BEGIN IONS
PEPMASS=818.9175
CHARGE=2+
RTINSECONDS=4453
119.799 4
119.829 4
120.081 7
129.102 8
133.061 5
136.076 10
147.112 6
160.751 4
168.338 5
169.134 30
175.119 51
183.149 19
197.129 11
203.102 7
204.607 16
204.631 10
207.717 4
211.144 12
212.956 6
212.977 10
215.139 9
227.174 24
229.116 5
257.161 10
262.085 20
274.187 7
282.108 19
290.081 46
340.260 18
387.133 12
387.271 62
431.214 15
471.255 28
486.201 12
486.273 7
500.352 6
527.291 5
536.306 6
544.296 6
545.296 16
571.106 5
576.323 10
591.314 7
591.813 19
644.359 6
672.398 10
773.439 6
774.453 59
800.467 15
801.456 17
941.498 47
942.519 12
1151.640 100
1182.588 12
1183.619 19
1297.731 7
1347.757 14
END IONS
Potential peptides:
#1 DC[+71.0371]PVPLPGDGDLLVR 90%
Elemental formula: C71H117N19O23S
Bond coverage: 9 of 14
Observed mass: 1635.820 Da
Annotation: 1151.640 y_11 | 387.271 y_3 | 175.119 y_1 | 941.498 y_9 | 290.081 b_2 | 169.134 int(PV-CO) | 471.255 y_9++ | 227.174 int(LL) | 262.085 a_2 | 183.149 int(PL-CO) | 1347.757 y_13 | 211.144 int(PL) | 486.201 b_4 | 387.133 b_3 | 197.129 int(PV) | 672.398 y_6 | 576.323 y_11++ | 257.161 y_2-NH3 | 274.187 y_2 | 500.352 y_4 | 229.116 int(DL)

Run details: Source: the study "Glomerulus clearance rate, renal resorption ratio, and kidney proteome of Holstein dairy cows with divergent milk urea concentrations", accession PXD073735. The sample was prepared from Bos taurus. Recorded for this sample: strain: German Holstein; material: kidney cortex and medulla; medium: total mixed ration, 15% crude protein. Protein digestion was performed with trypsin. The spectra were recorded on Q Exactive HF.